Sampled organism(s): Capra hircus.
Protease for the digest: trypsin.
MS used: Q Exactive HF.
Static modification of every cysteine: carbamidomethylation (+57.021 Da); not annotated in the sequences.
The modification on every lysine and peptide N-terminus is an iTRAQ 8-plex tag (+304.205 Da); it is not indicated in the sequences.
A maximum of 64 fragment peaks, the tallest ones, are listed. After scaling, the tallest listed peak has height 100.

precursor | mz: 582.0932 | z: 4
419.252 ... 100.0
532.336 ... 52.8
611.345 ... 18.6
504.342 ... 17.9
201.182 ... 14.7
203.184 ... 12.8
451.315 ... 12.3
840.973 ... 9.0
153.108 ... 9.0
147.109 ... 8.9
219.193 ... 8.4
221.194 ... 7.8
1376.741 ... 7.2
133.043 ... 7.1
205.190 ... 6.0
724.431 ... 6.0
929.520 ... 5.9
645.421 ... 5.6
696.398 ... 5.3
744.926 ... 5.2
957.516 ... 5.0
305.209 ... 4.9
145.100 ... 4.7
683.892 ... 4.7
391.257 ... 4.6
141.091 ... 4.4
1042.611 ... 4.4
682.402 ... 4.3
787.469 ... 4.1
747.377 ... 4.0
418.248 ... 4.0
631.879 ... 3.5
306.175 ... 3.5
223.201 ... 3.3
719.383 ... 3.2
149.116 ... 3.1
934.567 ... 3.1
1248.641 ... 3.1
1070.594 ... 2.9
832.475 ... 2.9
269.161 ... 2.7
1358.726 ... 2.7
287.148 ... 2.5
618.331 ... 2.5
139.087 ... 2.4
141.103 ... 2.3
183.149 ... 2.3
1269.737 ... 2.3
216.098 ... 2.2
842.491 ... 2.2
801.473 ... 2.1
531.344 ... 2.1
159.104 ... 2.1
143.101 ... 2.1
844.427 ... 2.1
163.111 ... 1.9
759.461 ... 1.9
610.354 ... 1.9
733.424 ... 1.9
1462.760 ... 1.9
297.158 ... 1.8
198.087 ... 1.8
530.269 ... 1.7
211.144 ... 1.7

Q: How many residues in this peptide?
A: Peptide length = 15 residues.

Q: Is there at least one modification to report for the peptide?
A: Nope.

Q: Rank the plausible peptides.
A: NILGGTVFREPIICK (confident, 99%)

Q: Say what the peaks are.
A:
- y1, 451.32
- y2, 611.35
- y2²⁺, 306.18
- y3, 724.43
- y5, 934.57
- y7²⁺, 610.35
- y8²⁺, 683.89
- y9²⁺, 733.42
- y12²⁺, 840.97
- b1, 419.25
- b2, 532.34
- b3, 645.42
- b5, 759.46
- b9²⁺, 631.88
- b10²⁺, 696.40
- b11²⁺, 744.93
- b12²⁺, 801.47
- b6-H2O, 842.49
- b14-NH3²⁺, 929.52
- a1, 391.26
- a2, 504.34
- int(PI-CO), 183.15
- int(GGT-H2O), 198.09
- int(PI), 211.14
- int(GGT), 216.10
- int(FREP), 530.27
- imm. C(cam), 133.04
- intact tag, 305.21

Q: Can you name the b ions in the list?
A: b1, b2, b3, b5, b9, b10, b11 and b12.

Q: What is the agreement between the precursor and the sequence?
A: m/z (calc) = 582.0948; error = -2.7 ppm.

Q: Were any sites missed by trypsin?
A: 1 in total, after R9.

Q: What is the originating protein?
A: Isocitrate dehydrogenase [NADP] (IDH2, A0A452DQC8), residues 141 to 155.